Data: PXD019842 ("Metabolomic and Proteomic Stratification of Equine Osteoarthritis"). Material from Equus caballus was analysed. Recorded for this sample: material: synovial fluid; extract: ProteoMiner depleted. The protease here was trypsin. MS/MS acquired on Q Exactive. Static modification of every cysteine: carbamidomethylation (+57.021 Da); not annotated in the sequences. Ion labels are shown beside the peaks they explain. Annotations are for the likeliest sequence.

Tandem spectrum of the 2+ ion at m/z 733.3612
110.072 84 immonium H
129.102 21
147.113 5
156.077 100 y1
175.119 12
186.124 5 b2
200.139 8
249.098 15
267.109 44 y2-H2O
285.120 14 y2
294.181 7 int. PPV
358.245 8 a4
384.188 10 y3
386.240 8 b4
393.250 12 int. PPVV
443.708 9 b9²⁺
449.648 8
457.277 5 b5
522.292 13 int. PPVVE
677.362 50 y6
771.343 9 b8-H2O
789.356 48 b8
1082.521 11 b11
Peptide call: KGTVACGDPPVVEH
Match probability: 99%
Chemical formula: C62H100N18O21S; Calculated mass: 1464.7031 Da; Precursor error: +3.2 ppm; Share of listed intensity explained: 86%; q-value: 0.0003; Protein match: Aggrecan core protein (ACAN, F7C3C6); Location: 2577-2590; Species: Equus caballus; Precursor neutral mass: 1464.708 Da; Order taken from the database: K1-G2, T3-V4, C6-D8, P10-V11